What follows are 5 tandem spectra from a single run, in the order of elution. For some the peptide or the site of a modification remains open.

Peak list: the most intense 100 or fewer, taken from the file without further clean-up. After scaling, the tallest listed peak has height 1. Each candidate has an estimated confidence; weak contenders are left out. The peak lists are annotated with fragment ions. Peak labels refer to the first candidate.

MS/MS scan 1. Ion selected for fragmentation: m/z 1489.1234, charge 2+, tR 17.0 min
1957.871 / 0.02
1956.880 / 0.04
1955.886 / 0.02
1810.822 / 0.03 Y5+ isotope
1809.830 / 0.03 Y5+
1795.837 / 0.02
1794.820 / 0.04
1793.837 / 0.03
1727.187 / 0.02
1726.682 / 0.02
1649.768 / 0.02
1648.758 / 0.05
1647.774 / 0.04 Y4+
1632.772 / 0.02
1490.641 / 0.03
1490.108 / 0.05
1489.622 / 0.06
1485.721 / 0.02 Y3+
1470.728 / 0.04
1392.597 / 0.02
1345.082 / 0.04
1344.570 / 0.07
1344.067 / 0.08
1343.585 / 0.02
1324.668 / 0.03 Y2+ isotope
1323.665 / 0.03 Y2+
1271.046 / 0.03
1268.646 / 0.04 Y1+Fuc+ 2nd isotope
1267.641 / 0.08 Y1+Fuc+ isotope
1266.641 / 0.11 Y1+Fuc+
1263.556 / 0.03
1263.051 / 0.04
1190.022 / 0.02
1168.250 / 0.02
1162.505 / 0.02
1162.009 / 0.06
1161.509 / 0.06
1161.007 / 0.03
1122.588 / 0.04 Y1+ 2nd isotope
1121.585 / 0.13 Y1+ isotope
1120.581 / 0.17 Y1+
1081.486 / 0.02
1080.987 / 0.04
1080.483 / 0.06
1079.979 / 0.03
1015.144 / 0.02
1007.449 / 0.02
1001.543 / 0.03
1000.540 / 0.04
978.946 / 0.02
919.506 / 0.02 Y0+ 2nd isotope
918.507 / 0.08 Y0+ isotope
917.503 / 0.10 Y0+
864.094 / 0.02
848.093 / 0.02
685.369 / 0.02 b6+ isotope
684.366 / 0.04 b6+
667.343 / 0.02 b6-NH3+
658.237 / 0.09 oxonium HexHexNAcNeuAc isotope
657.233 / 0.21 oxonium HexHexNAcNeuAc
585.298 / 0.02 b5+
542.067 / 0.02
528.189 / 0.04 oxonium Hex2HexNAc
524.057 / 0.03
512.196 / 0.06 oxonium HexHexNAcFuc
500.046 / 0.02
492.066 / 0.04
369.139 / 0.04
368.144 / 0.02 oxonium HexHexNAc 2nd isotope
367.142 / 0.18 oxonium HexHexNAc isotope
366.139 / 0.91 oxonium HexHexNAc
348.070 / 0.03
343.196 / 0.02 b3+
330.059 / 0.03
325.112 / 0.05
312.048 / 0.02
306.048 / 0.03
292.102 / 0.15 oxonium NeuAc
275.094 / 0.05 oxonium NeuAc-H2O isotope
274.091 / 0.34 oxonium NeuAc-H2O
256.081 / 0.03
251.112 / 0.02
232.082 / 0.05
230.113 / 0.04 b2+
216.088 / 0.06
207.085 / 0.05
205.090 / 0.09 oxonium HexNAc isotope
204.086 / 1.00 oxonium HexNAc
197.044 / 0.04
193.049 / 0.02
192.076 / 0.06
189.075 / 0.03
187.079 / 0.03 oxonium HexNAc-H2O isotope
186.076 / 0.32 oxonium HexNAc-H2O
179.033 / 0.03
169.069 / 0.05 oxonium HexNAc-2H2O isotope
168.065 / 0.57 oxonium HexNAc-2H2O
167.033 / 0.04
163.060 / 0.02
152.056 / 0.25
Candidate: TQIQN[+2059.7349]VSK (good, 90%)
Cleavages seen: 4 of 7

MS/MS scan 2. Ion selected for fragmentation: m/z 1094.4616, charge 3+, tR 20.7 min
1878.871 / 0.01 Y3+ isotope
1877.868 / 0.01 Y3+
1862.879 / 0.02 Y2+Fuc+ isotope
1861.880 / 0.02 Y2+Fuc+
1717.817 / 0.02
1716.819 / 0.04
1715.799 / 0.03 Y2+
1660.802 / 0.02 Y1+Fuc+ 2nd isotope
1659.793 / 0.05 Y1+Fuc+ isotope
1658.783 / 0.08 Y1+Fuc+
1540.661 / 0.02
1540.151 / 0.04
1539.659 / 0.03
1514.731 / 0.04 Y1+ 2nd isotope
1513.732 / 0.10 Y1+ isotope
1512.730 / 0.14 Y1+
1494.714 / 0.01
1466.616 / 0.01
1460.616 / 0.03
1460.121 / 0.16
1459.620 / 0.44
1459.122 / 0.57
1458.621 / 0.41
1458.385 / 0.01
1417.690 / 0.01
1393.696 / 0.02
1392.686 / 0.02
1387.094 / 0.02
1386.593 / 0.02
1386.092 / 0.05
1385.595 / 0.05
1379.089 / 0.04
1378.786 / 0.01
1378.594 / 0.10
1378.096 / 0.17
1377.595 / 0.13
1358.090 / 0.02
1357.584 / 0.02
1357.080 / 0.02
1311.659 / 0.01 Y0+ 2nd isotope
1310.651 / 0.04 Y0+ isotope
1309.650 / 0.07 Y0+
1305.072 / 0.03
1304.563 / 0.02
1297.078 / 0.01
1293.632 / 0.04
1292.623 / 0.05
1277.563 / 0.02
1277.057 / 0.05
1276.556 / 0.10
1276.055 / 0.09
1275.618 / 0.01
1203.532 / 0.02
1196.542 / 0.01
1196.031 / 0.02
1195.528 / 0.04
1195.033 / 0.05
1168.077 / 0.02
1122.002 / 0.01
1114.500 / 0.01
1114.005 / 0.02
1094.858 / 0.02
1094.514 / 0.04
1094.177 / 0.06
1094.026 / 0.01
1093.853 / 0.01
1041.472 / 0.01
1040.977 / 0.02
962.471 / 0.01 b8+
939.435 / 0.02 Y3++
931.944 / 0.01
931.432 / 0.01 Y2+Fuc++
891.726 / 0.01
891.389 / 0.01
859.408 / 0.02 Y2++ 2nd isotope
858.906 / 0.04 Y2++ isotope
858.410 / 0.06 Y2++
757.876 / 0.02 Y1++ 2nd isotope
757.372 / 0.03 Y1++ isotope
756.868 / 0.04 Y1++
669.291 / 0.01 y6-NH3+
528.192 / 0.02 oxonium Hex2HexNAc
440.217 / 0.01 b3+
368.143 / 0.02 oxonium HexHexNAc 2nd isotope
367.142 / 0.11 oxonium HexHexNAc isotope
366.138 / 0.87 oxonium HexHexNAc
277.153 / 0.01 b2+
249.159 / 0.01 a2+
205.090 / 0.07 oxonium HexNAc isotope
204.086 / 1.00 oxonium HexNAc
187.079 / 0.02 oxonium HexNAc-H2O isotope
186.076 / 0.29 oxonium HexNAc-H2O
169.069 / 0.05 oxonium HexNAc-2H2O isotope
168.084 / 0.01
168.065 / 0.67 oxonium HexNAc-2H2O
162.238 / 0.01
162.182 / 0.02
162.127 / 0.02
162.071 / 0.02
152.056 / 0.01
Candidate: YLYLASN[+1971.7189]HSNK (good, 90%)
Cleavages seen: 3 of 10

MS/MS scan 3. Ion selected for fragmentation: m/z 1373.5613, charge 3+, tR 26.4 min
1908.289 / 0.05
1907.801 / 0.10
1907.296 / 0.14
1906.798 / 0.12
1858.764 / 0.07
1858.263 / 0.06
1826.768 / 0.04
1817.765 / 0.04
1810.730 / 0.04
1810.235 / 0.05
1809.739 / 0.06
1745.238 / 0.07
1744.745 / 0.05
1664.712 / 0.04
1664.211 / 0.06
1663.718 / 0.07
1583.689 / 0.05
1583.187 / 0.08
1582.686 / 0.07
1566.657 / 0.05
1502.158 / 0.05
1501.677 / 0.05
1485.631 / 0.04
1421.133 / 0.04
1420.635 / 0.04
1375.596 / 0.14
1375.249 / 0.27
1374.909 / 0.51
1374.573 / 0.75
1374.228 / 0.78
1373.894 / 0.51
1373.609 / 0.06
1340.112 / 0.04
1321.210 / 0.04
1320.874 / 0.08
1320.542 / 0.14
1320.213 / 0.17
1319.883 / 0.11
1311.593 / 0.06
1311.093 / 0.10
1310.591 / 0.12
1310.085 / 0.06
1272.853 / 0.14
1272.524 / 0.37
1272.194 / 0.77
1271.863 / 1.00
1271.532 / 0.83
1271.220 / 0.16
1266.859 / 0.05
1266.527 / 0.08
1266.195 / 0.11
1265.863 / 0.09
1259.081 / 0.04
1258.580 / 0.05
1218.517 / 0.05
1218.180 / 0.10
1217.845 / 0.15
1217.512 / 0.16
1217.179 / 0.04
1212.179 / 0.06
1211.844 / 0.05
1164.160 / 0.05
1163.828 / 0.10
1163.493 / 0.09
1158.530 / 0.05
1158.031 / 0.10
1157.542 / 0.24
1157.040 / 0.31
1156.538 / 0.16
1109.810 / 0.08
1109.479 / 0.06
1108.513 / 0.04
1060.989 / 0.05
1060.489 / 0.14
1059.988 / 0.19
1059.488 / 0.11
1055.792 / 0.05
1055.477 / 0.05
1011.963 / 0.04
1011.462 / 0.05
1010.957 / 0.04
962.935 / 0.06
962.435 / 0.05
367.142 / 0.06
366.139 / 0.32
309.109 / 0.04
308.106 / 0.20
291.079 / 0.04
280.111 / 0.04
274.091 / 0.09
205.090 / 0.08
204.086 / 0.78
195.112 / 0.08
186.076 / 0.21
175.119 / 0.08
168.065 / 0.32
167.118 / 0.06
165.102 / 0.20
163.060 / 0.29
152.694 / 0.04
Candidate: none found

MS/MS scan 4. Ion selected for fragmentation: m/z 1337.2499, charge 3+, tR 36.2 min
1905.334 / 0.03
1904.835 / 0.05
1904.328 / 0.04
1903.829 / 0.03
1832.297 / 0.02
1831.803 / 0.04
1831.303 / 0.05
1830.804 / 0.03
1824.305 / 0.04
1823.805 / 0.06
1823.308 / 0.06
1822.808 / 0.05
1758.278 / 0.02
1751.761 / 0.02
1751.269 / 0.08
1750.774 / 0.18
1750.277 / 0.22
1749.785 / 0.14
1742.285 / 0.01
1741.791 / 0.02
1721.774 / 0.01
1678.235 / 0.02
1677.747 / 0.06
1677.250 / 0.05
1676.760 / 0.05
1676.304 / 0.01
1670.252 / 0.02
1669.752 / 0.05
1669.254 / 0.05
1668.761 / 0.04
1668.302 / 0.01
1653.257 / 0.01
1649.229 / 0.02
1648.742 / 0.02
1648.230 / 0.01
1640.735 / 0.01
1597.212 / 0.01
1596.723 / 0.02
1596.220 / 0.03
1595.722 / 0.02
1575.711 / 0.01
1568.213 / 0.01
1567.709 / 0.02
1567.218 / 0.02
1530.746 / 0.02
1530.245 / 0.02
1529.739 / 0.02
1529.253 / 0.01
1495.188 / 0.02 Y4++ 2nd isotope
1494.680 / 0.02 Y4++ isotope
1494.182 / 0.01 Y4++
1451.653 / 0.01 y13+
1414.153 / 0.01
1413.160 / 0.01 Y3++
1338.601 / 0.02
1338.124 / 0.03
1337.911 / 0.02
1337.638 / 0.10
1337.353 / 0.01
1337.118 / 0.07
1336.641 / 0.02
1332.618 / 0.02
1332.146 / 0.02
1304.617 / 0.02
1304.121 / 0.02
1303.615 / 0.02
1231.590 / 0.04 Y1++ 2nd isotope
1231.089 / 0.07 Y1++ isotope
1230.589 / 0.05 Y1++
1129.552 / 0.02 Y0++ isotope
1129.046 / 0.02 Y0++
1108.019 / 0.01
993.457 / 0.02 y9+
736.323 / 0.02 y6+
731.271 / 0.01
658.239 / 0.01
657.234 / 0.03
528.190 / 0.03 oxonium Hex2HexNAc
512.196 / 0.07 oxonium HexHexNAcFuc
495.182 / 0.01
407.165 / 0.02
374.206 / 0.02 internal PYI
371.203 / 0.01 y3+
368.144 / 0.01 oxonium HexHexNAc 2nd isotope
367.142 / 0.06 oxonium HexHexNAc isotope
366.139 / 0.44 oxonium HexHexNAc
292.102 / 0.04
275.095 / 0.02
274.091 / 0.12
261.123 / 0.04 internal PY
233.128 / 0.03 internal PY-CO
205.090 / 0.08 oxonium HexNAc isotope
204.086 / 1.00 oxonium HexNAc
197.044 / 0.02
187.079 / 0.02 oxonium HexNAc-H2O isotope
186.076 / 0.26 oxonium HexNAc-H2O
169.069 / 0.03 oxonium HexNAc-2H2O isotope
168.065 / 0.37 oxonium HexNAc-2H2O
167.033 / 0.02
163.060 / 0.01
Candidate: VFPYISVMVNNGSLSYDHSK carrying about 1753 Da of N-glycan of unsettled composition (good, 90%)

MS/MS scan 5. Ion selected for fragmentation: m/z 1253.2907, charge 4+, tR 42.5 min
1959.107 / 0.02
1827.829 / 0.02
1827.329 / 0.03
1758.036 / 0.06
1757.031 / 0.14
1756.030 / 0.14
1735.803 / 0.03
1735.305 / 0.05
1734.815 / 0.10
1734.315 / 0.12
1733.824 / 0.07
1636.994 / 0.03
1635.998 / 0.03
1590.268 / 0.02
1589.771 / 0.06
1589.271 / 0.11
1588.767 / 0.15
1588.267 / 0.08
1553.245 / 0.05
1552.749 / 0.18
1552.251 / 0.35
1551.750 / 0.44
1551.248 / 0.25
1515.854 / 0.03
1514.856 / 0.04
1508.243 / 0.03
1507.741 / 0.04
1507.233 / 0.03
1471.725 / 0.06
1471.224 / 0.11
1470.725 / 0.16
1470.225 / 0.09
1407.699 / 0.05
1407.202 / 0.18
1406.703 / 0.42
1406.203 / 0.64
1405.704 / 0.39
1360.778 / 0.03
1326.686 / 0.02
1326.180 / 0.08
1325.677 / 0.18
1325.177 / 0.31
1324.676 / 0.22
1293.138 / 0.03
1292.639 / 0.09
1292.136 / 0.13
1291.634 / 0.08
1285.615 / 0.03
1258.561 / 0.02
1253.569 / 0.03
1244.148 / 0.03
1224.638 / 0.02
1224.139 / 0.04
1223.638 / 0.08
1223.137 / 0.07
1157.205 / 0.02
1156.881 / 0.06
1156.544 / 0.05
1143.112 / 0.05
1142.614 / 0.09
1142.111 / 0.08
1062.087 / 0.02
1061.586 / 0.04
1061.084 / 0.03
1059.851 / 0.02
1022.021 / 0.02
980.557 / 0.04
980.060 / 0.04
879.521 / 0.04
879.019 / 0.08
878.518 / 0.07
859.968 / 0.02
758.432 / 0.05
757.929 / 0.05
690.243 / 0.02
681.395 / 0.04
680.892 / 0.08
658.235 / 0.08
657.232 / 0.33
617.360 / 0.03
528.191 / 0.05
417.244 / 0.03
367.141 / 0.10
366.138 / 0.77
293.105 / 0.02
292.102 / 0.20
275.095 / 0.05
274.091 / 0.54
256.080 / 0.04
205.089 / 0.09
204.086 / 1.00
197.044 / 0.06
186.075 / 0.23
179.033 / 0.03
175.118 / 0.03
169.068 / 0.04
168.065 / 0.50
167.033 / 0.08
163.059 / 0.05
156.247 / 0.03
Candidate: no reliable match

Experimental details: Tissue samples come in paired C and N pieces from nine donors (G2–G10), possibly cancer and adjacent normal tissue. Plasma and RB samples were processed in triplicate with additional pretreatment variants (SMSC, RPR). The sample was digested using trypsin. How were the ions fragmented? By HCD.